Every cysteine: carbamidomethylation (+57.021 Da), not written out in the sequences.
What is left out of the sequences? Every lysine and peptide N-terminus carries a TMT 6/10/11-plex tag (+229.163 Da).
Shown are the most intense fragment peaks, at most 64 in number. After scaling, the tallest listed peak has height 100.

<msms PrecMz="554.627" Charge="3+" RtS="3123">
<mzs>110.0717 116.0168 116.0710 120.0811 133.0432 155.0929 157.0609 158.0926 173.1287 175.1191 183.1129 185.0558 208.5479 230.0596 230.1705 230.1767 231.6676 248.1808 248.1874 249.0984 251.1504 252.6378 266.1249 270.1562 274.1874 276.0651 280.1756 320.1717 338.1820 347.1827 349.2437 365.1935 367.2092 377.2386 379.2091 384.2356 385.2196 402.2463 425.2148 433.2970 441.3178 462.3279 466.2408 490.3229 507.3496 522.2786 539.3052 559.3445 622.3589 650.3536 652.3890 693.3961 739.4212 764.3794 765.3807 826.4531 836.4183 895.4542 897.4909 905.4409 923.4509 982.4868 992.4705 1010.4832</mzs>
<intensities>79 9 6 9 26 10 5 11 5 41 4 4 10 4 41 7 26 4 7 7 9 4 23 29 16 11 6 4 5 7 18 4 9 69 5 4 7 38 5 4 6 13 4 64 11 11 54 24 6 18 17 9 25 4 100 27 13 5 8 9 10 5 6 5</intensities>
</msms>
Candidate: FICDASSLHQVR - 99%
Molecular formula: C69[13C]4H117N20[15N]O21S; Theoretical neutral mass: 1660.8558 Da; Intensity explained: 81%; Bond coverage: 11 of 11; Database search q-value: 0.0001; Stretches of unproven order: none
Identified fragments: y1 175.1191 | y2 274.1874 | y3 402.2463 | y4 539.3052 | y4(2+) 270.1562 | y5 652.3890 | y6 739.4212 | y7 826.4531 | y8 897.4909 | b1 377.2386 | b2 490.3229 | b3 650.3536 | b4 765.3807 | b5 836.4183 | b6 923.4509 | b7 1010.4832 | y1-17 158.0926 | y3-18 384.2356 | y3-17 385.2196 | y4-17 522.2786 | b6-18 905.4409 | b7-18 992.4705 | a1 349.2437 | a2 462.3279 | a3 622.3589 | a6 895.4542 | a7 982.4868 | int. LH 251.1504 | int. HQ 266.1249 | int. CD 276.0651 | int. SLH-18 320.1717 | int. SLH 338.1820 | int. HQV 365.1935 | int. LHQ 379.2091 | int. SSLH 425.2148 | int. SLHQ 466.2408 | immonium H 110.0717 | immonium F 120.0811 | immonium C(cam) 133.0432 | intact tag 230.1705

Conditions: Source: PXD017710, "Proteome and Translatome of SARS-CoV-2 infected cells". Sample organism: Homo sapiens. Sample details: run type: fraction series; material: cells; fraction: 8. Cleaved with trypsin. Fragmentation was carried out by HCD, with Q Exactive HF as the instrument.